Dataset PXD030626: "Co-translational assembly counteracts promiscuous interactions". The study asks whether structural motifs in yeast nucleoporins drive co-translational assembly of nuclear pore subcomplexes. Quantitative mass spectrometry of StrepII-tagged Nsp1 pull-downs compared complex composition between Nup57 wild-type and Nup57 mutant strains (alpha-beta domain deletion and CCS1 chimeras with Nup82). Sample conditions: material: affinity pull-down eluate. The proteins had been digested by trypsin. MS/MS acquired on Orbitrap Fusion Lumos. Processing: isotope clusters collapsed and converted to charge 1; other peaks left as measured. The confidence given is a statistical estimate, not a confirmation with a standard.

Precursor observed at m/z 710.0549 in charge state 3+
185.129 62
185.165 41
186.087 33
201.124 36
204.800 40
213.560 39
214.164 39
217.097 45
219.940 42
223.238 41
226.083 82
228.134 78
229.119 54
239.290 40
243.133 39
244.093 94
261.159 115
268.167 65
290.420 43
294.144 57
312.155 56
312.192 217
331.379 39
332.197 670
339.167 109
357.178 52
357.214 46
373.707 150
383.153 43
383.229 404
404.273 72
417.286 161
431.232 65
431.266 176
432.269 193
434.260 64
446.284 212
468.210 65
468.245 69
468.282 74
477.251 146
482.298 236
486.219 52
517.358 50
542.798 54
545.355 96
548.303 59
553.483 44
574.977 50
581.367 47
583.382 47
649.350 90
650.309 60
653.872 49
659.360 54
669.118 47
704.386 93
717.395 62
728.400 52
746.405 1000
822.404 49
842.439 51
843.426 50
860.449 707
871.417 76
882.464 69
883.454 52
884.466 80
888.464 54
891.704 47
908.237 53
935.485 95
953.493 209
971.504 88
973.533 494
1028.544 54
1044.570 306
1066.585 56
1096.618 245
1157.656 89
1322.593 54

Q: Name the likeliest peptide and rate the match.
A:
1. ENLESILTALALNPTNSVTK [firm]

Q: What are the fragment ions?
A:
mz,ion
746.405,y7
860.449,y8
973.533,y9
1044.570,y10
953.493,b9-H2O
373.707,y7(2+)
339.167,b3-H2O
244.093,b2
704.386,precursor-NH3(3+)
649.350,y6
1157.656,y11
971.504,b9
226.083,b2-H2O
228.134,int. NL
882.464,b8-H2O
468.210,b4-H2O
434.260,y4
185.129,int. AL
548.303,y5
1066.585,b10-H2O
486.219,b4
357.178,b3
728.400,y7-H2O
842.439,y8-H2O
843.426,y8-NH3
357.214,int. TALA
243.133,int. LE
201.124,int. SI

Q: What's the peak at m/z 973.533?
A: For m/z 973.533, the assignment is y9: the last 9 residues (LNPTNSVTK), charge 1+.